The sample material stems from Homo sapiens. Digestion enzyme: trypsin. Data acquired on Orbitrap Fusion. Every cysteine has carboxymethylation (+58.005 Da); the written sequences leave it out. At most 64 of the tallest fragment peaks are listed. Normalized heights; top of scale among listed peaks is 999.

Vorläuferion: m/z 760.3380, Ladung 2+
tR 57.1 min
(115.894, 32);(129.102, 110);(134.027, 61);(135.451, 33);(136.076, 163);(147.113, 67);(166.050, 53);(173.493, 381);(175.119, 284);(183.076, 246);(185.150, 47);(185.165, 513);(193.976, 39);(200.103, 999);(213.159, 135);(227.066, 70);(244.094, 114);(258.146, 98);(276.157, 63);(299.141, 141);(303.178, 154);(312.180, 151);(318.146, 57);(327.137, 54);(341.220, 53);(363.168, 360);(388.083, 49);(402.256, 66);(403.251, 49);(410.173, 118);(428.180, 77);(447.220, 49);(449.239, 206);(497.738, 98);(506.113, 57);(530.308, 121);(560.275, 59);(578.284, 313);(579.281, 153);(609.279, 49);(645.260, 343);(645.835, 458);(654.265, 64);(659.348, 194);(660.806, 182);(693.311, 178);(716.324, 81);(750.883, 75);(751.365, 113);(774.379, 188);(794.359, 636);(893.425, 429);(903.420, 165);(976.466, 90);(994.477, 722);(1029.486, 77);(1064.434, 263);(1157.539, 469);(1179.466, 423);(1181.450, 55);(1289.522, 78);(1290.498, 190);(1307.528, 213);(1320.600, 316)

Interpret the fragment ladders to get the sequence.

The precursor appears at m/z 760.3380 with charge 2+; its neutral mass is 1518.661 Da.

y ladder as read from the C-terminus, with water plus a proton (19.018) as the base:
y1 175.119: +156.101 = R
y2 303.178: +128.059 = Q
y4 530.308: +227.130 = a mass that would fit A + R, or L/I + N, or Q + V
y5 659.348: +129.040 = E
y6 774.379: +115.031 = D
y7 903.420: +129.041 = E
y8 1064.434: +161.014 = C(+58.01)
y9 1179.466: +115.032 = D
y10 1307.528: +128.062 = Q
What remains between the final y ion and the whole peptide (MH+)? 212.14 = a mass that would fit L/I + V

The b series is read from the N-terminus and starts from a proton (1.007):
b2 213.159: +212.152 = a mass that would fit L/I + V
b3 341.220: +128.061 = Q

Sequence with mass gaps: [212.152]QDCEDE[227.130]QR.

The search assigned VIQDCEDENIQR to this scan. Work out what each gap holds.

212.152 Da is VI, whose residues add up to 212.152.
227.130 Da is NI, whose residues add up to 227.127.
Whole peptide: calculated 1518.662 Da, measured 1518.661.

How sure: near certain
Marked peaks: 185.17 is a2; 1179.47 is y9; 645.26 is y10-18^2+; 175.12 is y1; 1064.43 is y8; 1307.53 is y10; 659.35 is y5; 1290.50 is y10-17; 774.38 is y6; 903.42 is y7; 303.18 is y2; 213.16 is b2; 530.31 is y4; 1289.52 is y10-18; 654.27 is y10^2+; 341.22 is b3